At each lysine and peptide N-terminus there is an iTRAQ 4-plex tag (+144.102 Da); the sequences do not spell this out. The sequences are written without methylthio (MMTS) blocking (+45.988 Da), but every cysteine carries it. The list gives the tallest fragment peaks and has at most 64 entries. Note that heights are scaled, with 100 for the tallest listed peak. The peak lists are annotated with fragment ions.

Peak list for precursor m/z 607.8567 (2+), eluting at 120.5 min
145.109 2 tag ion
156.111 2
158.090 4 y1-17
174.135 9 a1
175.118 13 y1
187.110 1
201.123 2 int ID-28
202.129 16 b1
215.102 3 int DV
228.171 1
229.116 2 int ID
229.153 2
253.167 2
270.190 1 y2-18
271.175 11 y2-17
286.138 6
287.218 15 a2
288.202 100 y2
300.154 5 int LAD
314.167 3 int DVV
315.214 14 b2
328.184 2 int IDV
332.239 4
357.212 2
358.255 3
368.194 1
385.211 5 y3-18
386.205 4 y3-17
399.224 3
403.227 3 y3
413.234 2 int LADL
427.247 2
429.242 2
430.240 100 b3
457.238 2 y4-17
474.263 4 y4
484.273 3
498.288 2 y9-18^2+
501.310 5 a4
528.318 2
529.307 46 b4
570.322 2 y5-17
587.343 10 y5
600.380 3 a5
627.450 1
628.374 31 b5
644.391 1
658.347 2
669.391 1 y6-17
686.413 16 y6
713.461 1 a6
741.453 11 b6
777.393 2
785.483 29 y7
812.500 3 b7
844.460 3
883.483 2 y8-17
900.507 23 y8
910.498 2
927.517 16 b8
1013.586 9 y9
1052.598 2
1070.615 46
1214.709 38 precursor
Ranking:
1. GIDVVLADLR (prob. 99%)
Modified residues: only the fixed ones
Molecular formula: C51[13C]3H95N14[15N]O16
Theoretical neutral mass: 1213.7152 Da
Bonds covered: 9 of 9
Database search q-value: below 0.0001
Protein match: Large ribosomal subunit protein bL28 (rpmB, B5ENA7)
Residues: 63-72
Organism: Acidithiobacillus ferrooxidans
Order not fixed by the main ion series: none

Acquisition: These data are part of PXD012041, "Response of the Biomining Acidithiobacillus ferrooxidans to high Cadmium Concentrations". Sample: Acidithiobacillus ferrooxidans ATCC 53993. The sample: strain: ATCC 53993; material: cells; itraq mix: control (114), adapted to 100 mM CdSO4 (115), 60 min shock in 75 mM CdSO4 (116). The protease here was trypsin. The mass spectrometer was TripleTOF 5600.